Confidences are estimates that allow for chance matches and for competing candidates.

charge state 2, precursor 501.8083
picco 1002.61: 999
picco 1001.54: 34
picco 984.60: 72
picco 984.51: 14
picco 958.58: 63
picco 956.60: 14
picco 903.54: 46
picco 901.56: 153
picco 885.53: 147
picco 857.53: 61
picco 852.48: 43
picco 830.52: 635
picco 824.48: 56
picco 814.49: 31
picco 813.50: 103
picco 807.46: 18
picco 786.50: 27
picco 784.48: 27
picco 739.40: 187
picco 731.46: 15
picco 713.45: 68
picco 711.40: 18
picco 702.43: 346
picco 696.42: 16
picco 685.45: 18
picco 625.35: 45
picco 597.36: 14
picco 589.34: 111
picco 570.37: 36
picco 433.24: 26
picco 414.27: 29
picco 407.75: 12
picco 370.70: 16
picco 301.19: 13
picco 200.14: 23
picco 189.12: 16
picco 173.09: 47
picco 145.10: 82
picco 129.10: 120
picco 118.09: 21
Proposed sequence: TAKIRPFAV
Assignment confidence: 99%
Calculated mass: 1001.6022 Da
Bond coverage: 7 of 8
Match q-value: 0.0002
Protein: Phenylalanine--tRNA ligase beta subunit (FARSB, Q9NSD9)
Protein positions: 114-122
Organism: Homo sapiens
Order not fixed by the main ion series: P6-F7
Ion assignments: y(1)+ (118.09), y(2)+ (189.12), y(4)+ (433.24), y(5)+ (589.34), y(6)+ (702.43), y(7)+ (830.52), y(8)+ (901.56), b(2)+ (173.09), b(3)+ (301.19), b(4)+ (414.27), b(5)+ (570.37), b(7)+ (814.49), b(7)++ (407.75), b(8)+ (885.53), y(7)-NH3+ (813.50), a(2)+ (145.10), a(7)+ (786.50), a(8)+ (857.53), p+ (1002.61), int(AK) (200.14)

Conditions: The sample was obtained from Homo sapiens. The sample: strain: C8166; material: T cell line cells; treatment: HIV-1 IIIB infection; extract: HLA class I-bound peptides (W6/32 immunoprecipitation). Undigested sample; no protease applied. MS/MS acquired on Orbitrap Fusion Lumos.